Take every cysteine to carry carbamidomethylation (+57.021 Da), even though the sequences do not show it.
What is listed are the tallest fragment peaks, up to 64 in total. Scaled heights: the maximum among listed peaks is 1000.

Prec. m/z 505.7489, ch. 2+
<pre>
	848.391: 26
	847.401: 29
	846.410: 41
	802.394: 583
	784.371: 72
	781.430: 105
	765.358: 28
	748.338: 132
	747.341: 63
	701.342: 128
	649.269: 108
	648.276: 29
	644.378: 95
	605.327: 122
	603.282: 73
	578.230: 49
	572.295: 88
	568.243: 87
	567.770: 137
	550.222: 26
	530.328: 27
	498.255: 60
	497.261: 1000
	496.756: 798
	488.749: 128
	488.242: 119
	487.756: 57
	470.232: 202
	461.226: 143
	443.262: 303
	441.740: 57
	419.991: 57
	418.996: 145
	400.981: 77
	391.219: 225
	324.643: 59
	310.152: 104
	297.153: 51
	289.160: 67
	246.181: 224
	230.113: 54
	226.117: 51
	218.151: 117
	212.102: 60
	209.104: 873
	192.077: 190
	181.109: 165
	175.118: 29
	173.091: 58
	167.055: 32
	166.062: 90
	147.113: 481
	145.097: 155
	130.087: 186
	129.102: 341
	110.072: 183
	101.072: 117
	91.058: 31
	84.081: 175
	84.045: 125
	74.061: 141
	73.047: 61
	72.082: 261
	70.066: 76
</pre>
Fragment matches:
| m/z | ion |
|---|---|
| 147.113 | y1 +K |
| 218.151 | y2 +A |
| 443.262 | y4 +PQ |
| 701.342 | y6 +EE |
| 802.394 | y7 +T |
| 470.232 | y8^2 +H |
| 209.104 | b2 +AH |
| 310.152 | b3 +T |
| 568.243 | b5 +EE |
| 129.102 | y1-H2O |
| 130.087 | y1-NH3 |
| 461.226 | y8-H2O^2 |
| 550.222 | b5-H2O |
| 181.109 | a2 |
| 70.066 | imm(P) |
| 74.061 | imm(T) |
| 84.045 | imm(E-H2O) |
| 84.081 | imm(K-NH3) |
| 101.072 | imm(Q) |
| 110.072 | imm(H) |
Leading candidate: AHTEEPQAK
Match confidence: high, 99%
Also possible: n/a
Chemical formula: C42H67N13O16
Error: +0.4 ppm
Intensity explained: 46%
Bond coverage: 6 of 8
Protein match: Zinc phosphodiesterase ELAC protein 2 (ELAC2, Q9BQ52)

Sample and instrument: The sample was prepared from Homo sapiens. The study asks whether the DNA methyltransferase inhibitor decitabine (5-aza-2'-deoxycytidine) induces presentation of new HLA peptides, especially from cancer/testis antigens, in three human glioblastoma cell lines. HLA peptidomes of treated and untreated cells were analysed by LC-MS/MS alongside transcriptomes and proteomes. Recorded for this sample: material: glioblastoma cell line cells. The data were collected using HCD fragmentation.